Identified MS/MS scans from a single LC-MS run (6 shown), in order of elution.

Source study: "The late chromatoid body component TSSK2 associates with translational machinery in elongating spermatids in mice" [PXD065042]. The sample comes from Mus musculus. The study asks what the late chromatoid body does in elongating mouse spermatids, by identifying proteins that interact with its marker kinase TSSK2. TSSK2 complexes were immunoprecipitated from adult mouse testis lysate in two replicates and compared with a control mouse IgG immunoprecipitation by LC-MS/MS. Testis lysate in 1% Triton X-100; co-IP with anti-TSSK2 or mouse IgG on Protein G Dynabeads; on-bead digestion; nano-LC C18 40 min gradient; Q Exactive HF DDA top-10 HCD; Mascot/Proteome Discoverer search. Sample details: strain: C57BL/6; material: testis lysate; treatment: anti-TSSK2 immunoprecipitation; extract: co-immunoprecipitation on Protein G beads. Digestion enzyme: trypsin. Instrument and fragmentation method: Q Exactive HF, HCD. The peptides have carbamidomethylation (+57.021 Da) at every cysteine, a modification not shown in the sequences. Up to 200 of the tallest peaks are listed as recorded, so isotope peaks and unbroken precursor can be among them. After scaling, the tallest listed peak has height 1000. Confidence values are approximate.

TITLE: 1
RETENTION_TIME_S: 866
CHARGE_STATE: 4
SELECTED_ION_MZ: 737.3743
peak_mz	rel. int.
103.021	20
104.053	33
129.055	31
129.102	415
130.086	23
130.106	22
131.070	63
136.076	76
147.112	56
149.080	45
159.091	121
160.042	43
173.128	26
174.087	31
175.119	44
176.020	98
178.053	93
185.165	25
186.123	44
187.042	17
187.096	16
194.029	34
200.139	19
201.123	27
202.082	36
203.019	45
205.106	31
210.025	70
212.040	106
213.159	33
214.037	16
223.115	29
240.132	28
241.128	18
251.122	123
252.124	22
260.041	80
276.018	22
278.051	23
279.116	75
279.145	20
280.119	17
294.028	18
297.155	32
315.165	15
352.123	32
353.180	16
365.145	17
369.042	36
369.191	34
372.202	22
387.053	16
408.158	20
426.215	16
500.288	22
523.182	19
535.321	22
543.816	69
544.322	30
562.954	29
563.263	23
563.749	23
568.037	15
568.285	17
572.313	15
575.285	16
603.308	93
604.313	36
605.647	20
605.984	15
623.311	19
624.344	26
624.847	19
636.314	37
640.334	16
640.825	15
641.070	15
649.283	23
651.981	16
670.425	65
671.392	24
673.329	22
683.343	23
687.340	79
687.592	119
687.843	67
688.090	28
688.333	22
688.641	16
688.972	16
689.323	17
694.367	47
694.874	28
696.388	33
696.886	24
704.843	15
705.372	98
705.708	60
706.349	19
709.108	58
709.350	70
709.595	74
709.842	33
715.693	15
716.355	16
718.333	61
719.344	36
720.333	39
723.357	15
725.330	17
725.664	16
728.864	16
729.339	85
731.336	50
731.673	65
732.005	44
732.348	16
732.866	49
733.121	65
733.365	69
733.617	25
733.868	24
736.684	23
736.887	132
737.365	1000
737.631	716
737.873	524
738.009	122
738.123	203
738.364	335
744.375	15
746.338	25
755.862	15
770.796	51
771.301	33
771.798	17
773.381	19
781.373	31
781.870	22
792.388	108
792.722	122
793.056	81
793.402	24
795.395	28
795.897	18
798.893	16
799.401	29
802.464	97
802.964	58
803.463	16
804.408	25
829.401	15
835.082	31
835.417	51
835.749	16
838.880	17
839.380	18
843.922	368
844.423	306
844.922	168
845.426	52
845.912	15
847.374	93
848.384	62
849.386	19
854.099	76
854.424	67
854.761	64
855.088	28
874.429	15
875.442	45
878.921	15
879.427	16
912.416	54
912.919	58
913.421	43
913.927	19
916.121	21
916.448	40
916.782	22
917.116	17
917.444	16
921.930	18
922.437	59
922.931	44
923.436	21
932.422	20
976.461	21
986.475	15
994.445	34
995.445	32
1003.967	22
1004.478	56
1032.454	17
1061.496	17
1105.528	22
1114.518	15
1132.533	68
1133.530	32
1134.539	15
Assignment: LSWGKGSSGGSGAKPSDTASEATRPATLNR - 90%
Modified residues: none; Formula: C122H200N40O45; Precursor mass error: +3.0 ppm; Protein match: Eukaryotic translation initiation factor 4 gamma 1 (Eif4g1, Q6NZJ6)
Matched peaks: 159.091 = Imm-W | 173.128 = a2 | 175.119 = y1 | 201.123 = b2 | 202.082 = internal SGG | 369.191 = b3-H2O | 372.202 = internal WGK | 426.215 = b4-H2O | 500.288 = y9 2+ | 544.322 = a5 | 562.954 = y16 3+ | 572.313 = b5 | 605.647 = y17 3+ | 605.984 = y17 3+ 13C | 640.825 = y27 4+ | 687.340 = y28 4+ | 687.592 = y28 4+ 13C | 687.843 = y28 4+ 13C2 | 688.090 = y28 4+ 13C3 | 694.367 = y13 2+ | 694.874 = y13 2+ 13C | 732.866 = precursor-H2O 4+ | 733.121 = precursor-NH3 4+ | 733.365 = precursor-NH3 4+ 13C | 733.617 = precursor-NH3 4+ 13C2 | 733.868 = precursor-NH3 4+ 13C3 | 744.375 = y23 3+ | 773.381 = y24 3+ | 792.388 = y25 3+ | 792.722 = y25 3+ 13C | 793.056 = y25 3+ 13C2 | 795.395 = y15 2+ | 795.897 = y15 2+ 13C | 835.082 = y26 3+ | 835.417 = y26 3+ 13C | 835.749 = y26 3+ 13C2 | 843.922 = y16 2+ | 844.423 = y16 2+ 13C | 844.922 = y16 2+ 13C2 | 845.426 = y16 2+ 13C3 | 854.099 = y27 3+ | 916.121 = y28 3+ | 916.448 = y28 3+ 13C | 916.782 = y28 3+ 13C2 | 917.116 = y28 3+ 13C3 | 986.475 = b11-H2O | 1004.478 = b11 | 1061.496 = b12 | 1114.518 = b13-H2O | 1132.533 = b13 | 1133.530 = b13 13C | 1134.539 = b13 13C2

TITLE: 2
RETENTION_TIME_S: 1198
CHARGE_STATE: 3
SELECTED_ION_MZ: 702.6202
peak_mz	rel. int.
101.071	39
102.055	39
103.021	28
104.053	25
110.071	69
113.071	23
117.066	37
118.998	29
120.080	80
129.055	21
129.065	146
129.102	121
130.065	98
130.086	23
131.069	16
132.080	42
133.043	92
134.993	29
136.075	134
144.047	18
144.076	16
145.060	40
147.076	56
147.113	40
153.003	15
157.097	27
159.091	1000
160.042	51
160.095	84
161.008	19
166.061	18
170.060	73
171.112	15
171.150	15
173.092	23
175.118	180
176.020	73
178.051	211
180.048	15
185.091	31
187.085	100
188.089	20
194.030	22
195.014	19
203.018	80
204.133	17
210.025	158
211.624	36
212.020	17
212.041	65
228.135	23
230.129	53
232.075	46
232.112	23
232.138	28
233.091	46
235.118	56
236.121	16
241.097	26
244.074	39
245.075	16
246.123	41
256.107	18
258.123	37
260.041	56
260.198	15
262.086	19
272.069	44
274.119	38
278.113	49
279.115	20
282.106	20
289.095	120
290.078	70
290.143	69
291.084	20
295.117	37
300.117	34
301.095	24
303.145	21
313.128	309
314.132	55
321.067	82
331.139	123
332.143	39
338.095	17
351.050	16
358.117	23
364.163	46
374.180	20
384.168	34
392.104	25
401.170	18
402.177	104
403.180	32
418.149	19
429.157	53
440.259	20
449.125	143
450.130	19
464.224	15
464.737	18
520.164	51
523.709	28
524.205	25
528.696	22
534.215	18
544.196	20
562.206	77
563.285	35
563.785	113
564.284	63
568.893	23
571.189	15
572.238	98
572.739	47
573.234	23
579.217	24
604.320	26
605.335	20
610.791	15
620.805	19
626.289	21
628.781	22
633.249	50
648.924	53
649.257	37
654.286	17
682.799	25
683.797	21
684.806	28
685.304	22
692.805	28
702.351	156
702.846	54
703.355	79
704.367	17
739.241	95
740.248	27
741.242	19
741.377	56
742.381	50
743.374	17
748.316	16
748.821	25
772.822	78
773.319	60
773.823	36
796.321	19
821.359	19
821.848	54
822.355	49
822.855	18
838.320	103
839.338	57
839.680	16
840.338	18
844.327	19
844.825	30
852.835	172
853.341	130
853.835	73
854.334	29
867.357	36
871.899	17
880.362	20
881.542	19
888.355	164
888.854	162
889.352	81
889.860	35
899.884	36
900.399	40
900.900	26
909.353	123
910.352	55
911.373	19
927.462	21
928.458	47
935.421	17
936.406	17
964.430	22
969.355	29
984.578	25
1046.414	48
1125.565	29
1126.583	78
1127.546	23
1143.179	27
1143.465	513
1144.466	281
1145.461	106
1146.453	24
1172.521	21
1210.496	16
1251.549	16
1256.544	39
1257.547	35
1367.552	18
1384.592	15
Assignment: GSWACCQLPHAVCCEDR - 99%
Modified residues: only the fixed ones; Formula: C84H128N28O28S4; Precursor mass error: +2.5 ppm; Protein match: Progranulin (Grn, P28798)
Matched peaks: 101.071 = Imm-Q | 102.055 = Imm-E | 110.071 = Imm-H | 117.066 = a2 | 133.043 = Imm-C(cam) | 145.060 = b2 | 159.091 = Imm-W | 160.095 = Imm-W 13C | 171.112 = internal AV | 175.118 = y1 | 230.129 = internal WA-CO | 232.075 = internal AC | 235.118 = internal PH | 236.121 = internal PH 13C | 245.075 = internal ED | 246.123 = internal SW-CO | 256.107 = internal SW-H2O | 258.123 = internal WA | 262.086 = internal CE-CO | 272.069 = internal CE-H2O | 274.119 = internal SW | 289.095 = internal CQ | 290.078 = internal CE | 290.143 = y2 | 291.084 = internal CE 13C | 303.145 = a3 | 313.128 = b3-H2O | 314.132 = b3-H2O 13C | 321.067 = internal CC | 331.139 = b3 | 332.143 = b3 13C | 374.180 = a4 | 384.168 = b4-H2O | 392.104 = internal ACC | 402.177 = b4 | 403.180 = b4 13C | 449.125 = internal CCQ | 450.130 = internal CCQ 13C | 520.164 = internal ACCQ | 523.709 = y8 2+ | 534.215 = a5 | 544.196 = b5-H2O | 562.206 = b5 | 572.238 = y9 2+ | 572.739 = y9 2+ 13C | 579.217 = y4 | 628.781 = y10 2+ | 692.805 = y11 2+ | 739.241 = y5 | 740.248 = y5 13C | 772.822 = y12 2+ | 773.319 = y12 2+ 13C | 773.823 = y12 2+ 13C2 | 838.320 = y6 | 844.327 = b14 2+ | 844.825 = b14 2+ 13C | 852.835 = y13 2+ | 853.341 = y13 2+ 13C | 853.835 = y13 2+ 13C2 | 854.334 = y13 2+ 13C3 | 888.355 = y14 2+ | 888.854 = y14 2+ 13C | 889.352 = y14 2+ 13C2 | 889.860 = y14 2+ 13C3 | 909.353 = y7 | 910.352 = y7 13C | 1046.414 = y8 | 1143.465 = y9 | 1144.466 = y9 13C | 1145.461 = y9 13C2 | 1256.544 = y10 | 1257.547 = y10 13C

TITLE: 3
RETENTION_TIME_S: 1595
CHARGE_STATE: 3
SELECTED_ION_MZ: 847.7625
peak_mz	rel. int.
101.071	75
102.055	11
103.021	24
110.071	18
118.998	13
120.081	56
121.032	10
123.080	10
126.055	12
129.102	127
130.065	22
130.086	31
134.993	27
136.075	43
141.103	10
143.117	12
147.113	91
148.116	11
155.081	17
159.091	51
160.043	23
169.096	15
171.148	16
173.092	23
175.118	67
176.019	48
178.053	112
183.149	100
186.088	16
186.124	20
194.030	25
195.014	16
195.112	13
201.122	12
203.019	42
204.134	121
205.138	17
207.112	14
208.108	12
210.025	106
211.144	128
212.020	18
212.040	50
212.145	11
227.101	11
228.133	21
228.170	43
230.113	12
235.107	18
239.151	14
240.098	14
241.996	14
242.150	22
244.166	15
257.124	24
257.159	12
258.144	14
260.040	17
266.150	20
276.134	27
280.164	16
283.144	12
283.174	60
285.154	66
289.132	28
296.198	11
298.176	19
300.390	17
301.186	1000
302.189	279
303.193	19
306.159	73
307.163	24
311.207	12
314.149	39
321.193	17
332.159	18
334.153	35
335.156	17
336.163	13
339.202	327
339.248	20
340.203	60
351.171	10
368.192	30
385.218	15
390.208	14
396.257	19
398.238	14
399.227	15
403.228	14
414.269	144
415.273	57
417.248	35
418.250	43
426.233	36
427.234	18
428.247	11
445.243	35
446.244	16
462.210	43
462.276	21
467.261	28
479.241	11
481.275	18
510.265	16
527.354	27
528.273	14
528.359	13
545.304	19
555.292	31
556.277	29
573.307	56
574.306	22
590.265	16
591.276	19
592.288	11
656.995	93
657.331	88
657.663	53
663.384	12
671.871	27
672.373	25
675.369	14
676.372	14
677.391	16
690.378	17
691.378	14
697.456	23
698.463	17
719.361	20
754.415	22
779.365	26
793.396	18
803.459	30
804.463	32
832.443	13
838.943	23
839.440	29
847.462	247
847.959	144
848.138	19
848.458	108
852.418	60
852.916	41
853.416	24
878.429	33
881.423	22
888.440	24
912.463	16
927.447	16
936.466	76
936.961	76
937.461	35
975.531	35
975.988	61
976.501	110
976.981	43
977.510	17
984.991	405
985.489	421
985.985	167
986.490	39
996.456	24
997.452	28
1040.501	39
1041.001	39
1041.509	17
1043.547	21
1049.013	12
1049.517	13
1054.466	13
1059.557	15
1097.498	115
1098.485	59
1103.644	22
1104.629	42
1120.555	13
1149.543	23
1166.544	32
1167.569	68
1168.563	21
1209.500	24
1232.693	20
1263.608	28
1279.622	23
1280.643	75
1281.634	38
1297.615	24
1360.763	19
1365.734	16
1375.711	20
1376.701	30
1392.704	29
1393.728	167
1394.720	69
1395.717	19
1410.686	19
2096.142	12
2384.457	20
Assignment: FSPLQPPAPSGSPSATPLEFDSRR - 90%
Modified residues: none; Formula: C113H173N31O36; Precursor mass error: -0.1 ppm; Protein match: Eukaryotic translation initiation factor 4 gamma 3 (Eif4g3, Q80XI3)
Matched peaks: 101.071 = Imm-Q | 102.055 = Imm-E | 120.081 = Imm-F | 175.118 = y1 | 207.112 = a2 | 235.107 = b2 | 314.149 = b3-H2O | 332.159 = b3 | 417.248 = a4 | 418.250 = y3 | 445.243 = b4 | 446.244 = b4 13C | 510.265 = y8 2+ | 545.304 = a5 | 555.292 = b5-H2O | 556.277 = b5-NH3 | 573.307 = b5 | 574.306 = b5 13C | 852.418 = y16 2+ | 852.916 = y16 2+ 13C | 853.416 = y16 2+ 13C2 | 936.466 = y18 2+ | 936.961 = y18 2+ 13C | 937.461 = y18 2+ 13C2 | 975.988 = y19-H2O 2+ | 984.991 = y19 2+ | 985.489 = y19 2+ 13C | 985.985 = y19 2+ 13C2 | 986.490 = y19 2+ 13C3 | 1040.501 = y20-NH3 2+ | 1041.001 = y20-NH3 2+ 13C | 1041.509 = y20-NH3 2+ 13C2 | 1049.013 = y20 2+ | 1049.517 = y20 2+ 13C | 1149.543 = b12-NH3
Looks chimeric with: WFQQKYDGIILPGK/2 at m/z 846.96, with 147.113 = y1 | 204.134 = y2 | 301.186 = y3 | 334.153 = b2 | 414.269 = y4 | 462.210 = b3 | 527.354 = y5 | 697.456 = y7 | 881.423 = b6 | 996.456 = b7 | 1103.644 = y10

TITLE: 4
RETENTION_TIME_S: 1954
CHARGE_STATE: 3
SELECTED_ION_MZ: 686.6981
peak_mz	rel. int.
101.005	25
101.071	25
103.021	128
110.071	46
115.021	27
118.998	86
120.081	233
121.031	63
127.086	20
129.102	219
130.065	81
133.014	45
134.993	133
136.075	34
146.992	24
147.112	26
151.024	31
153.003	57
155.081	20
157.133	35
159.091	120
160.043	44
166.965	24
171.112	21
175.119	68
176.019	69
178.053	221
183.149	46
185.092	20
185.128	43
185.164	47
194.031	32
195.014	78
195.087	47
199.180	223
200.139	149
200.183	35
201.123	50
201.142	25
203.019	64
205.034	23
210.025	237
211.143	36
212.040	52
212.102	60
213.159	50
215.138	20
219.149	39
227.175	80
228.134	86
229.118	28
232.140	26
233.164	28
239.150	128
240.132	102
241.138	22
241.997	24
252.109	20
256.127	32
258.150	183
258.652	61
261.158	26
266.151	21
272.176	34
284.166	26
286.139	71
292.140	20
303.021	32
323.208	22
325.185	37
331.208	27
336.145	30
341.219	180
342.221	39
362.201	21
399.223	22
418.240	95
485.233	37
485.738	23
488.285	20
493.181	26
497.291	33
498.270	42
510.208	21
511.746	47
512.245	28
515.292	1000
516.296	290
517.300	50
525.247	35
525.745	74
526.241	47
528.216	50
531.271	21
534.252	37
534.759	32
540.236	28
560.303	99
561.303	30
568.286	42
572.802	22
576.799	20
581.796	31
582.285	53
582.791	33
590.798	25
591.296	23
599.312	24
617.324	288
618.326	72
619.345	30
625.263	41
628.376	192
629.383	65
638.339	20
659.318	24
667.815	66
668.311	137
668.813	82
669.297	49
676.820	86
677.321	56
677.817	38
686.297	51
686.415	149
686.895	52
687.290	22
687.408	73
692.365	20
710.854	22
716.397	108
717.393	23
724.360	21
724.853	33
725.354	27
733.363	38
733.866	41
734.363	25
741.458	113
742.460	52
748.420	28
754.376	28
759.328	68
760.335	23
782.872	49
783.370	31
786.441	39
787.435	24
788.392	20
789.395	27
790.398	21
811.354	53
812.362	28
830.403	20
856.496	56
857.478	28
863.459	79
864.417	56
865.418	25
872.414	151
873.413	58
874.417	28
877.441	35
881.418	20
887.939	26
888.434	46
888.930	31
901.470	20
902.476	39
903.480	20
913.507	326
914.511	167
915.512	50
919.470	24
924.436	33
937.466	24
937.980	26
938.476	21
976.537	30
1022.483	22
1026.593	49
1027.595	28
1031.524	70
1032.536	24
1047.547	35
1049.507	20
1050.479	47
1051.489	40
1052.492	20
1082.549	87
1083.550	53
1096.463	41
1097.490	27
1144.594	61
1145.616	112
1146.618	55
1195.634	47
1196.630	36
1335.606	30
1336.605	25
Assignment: TYLDHEIPILFVGPTGTGK - 90%
Modified residues: none; Formula: C96H148N22O28; Precursor mass error: -5.3 ppm; Protein match: Dynein axonemal heavy chain 3 (Dnah3, Q8BW94)
Matched peaks: 110.071 = Imm-H | 120.081 = Imm-F | 129.102 = y1-H2O | 136.075 = Imm-Y | 147.112 = y1 | 362.201 = y4 | 485.233 = b8 2+ | 485.738 = b8 2+ 13C | 560.303 = y6 | 561.303 = y6 13C | 599.312 = y7-H2O | 617.324 = y7 | 618.326 = y7 13C | 716.397 = y8 | 759.328 = b6 | 760.335 = b6 13C | 863.459 = y9 | 872.414 = b7 | 873.413 = b7 13C | 874.417 = b7 13C2 | 976.537 = y10 | 1082.549 = b9 | 1083.550 = b9 13C | 1195.634 = b10 | 1196.630 = b10 13C

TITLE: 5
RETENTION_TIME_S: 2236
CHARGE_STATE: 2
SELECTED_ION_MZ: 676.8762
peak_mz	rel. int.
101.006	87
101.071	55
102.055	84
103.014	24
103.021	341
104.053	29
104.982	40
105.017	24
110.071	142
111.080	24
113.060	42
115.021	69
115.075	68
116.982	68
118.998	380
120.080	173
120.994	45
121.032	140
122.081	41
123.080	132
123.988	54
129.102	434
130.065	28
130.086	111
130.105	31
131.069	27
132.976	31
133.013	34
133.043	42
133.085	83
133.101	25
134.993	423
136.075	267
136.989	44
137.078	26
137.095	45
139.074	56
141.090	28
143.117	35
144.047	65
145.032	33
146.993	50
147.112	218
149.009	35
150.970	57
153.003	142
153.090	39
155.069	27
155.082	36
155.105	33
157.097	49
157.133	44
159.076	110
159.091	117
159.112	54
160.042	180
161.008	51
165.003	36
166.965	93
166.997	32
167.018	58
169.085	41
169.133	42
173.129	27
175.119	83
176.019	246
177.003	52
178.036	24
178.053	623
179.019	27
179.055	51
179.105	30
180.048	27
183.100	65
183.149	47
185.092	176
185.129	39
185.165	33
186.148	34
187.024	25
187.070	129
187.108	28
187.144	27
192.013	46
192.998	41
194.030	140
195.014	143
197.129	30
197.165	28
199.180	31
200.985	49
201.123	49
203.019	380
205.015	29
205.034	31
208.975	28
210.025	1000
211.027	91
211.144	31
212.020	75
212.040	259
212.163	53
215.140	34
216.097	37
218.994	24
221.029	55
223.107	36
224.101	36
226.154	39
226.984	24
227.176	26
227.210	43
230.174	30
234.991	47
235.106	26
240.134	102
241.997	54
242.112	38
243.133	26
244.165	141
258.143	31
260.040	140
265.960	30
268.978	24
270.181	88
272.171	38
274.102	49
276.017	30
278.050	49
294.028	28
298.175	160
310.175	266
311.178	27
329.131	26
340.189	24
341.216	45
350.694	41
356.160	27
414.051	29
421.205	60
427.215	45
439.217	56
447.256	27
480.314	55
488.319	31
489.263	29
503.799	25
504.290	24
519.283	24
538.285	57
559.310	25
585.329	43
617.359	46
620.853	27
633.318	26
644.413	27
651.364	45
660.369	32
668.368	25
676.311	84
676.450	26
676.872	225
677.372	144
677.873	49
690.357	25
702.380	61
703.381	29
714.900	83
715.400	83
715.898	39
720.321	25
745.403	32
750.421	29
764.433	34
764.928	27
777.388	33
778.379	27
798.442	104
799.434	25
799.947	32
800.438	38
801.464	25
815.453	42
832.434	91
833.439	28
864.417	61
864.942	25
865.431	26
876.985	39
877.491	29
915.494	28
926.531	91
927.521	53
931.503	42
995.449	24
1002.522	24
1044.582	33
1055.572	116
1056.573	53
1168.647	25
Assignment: [Acetyl]-AALEKFLVEYK - 99%
Modified residues: acetylation on the N-terminus; Formula: C65H101N13O18; Precursor mass error: -0.7 ppm; Protein match: Histone acetyltransferase type B catalytic subunit (Hat1, Q8BY71)
Matched peaks: 102.055 = Imm-E | 120.080 = Imm-F | 129.102 = y1-H2O | 130.086 = y1-NH3 | 130.105 = y1-H2O 13C | 136.075 = Imm-Y | 137.078 = Imm-Y 13C | 147.112 = y1 | 157.097 = a2 | 185.092 = b2 | 270.181 = a3 | 298.175 = b3 | 310.175 = y2 | 311.178 = y2 13C | 421.205 = y3-H2O | 427.215 = b4 | 439.217 = y3 | 519.283 = y8-H2O 2+ | 538.285 = y4 | 651.364 = y5 | 676.872 = precursor 2+ | 677.372 = precursor 2+ 13C | 677.873 = precursor 2+ 13C2 | 702.380 = b6 | 703.381 = b6 13C | 798.442 = y6 | 926.531 = y7 | 1055.572 = y8 | 1056.573 = y8 13C | 1168.647 = y9

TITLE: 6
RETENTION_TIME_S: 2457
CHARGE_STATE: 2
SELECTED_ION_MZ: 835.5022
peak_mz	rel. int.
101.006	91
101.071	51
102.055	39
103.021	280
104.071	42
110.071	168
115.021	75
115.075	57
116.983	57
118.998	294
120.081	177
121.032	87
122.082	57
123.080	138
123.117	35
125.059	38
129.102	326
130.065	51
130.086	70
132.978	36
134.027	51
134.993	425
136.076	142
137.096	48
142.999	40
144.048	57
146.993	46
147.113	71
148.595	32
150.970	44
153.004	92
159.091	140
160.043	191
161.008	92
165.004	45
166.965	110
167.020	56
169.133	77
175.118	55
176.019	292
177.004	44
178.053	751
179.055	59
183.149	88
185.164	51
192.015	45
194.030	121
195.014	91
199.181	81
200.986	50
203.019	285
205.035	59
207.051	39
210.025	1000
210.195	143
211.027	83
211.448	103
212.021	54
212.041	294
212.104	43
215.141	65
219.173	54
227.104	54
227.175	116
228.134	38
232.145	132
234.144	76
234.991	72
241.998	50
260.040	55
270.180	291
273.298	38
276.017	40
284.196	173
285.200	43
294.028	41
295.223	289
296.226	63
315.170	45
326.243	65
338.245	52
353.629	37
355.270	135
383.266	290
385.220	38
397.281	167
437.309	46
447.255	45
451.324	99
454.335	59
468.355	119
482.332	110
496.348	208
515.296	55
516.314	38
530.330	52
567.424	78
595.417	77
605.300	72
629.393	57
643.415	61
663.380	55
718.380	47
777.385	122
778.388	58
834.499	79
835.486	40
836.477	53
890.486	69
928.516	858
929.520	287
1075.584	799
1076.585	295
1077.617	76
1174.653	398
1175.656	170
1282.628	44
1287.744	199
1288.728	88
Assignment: VGLLLVFPLIQSQSR - 99%
Modified residues: none; Formula: C78H132N20O20; Precursor mass error: -1.7 ppm; Protein match: HECT domain E3 ubiquitin protein ligase 4 (Hectd4, E9Q2E4)
Matched peaks: 101.071 = Imm-Q | 120.081 = Imm-F | 129.102 = a2 | 175.118 = y1 | 270.180 = b3 | 284.196 = internal GLL | 285.200 = internal GLL 13C | 326.243 = internal LLV | 355.270 = a4 | 383.266 = b4 | 397.281 = internal GLLL | 468.355 = a5 | 496.348 = b5 | 567.424 = a6 | 595.417 = b6 | 605.300 = y5 | 718.380 = y6 | 928.516 = y8 | 929.520 = y8 13C | 1075.584 = y9 | 1076.585 = y9 13C | 1174.653 = y10 | 1175.656 = y10 13C | 1287.744 = y11